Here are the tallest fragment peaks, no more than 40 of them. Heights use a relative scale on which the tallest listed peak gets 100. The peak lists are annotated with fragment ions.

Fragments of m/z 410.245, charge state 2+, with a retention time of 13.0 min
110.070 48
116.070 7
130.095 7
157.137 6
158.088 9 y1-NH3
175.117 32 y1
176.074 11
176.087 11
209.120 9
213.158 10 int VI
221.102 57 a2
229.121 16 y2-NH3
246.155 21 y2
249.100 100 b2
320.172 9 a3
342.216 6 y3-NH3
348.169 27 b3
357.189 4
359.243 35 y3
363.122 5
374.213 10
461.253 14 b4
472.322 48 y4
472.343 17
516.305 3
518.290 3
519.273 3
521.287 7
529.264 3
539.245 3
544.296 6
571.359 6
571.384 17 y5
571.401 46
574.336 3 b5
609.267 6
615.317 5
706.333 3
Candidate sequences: {"M[Oxidation]TVILAR": "strong"}
Molecular formula: C35H66N10O10S
Theoretical neutral mass: 818.4684 Da
Cleavages seen: 5 of 6
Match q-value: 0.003
Measured neutral mass: 818.475 Da
Order not fixed by the main ion series: M1-T2

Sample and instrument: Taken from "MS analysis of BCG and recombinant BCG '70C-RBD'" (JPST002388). The study checks expression of a recombinant fusion protein (MPB70 C-terminal region with the SARS-CoV-2 spike receptor-binding domain) in Mycobacterium bovis BCG. Culture filtrate and cell lysate of parental BCG and recombinant BCG 70C-RBD were separated by SDS-PAGE, and bands near 40 and 60 kDa were analysed by LC-MS/MS. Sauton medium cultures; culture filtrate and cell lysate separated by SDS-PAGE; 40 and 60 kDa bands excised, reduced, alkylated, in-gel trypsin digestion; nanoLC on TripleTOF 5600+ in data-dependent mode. Conditions of this sample: organism: Mycobacterium bovis BCG; medium: Sauton medium; extract: SDS-PAGE gel band, in-gel trypsin digest. Digestion: trypsin. MS instrument: TripleTOF 5600.